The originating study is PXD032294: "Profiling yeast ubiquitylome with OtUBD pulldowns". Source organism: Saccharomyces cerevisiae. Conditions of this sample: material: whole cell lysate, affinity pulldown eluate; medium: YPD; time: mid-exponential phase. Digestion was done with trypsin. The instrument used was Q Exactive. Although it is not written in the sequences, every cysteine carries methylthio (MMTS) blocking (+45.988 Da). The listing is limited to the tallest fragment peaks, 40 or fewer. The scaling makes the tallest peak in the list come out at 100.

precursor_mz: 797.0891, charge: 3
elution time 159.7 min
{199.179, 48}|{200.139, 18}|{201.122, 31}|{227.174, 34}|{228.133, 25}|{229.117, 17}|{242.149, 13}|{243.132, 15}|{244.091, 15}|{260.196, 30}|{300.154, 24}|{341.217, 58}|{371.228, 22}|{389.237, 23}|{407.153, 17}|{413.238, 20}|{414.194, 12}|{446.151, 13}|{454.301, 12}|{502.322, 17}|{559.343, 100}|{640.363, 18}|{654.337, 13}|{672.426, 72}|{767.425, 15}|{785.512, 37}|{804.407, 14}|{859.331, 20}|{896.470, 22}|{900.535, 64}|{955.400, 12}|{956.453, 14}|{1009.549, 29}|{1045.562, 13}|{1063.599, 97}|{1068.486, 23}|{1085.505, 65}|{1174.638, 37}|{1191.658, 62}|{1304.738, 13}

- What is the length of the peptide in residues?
  21 residues.

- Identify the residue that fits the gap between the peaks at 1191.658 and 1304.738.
  Here the gap is 113.080, a match for leucine or isoleucine (L/I) with its residue mass of 113.084.

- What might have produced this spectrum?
  IINLGESDNEIQYDILGLEIK - 0.99

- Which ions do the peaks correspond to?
  260.20  y2
389.24  y3
502.32  y4
559.34  y5
672.43  y6
785.51  y7
900.54  y8
1063.60  y9
1191.66  y10
1304.74  y11
227.17  b2
341.22  b3
454.30  b4
640.36  b6
1085.51  b10
371.23  y3-18
1174.64  y10-17
1068.49  b10-17
199.18  a2
200.14  internal IN-28
201.12  internal DI-28
228.13  internal IN
229.12  internal DI
242.15  internal IQ
243.13  internal EI
244.09  internal NE
300.15  internal LGE
407.15  internal QYD
413.24  internal LGLE
414.19  internal NLGE
446.15  internal ESDN

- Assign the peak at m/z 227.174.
  m/z 227.174 is assigned as b2, that is, the first 2 residues (II), charge 1+.

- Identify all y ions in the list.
  y2, y3, y4, y5, y6, y7, y8, y9, y10 and y11.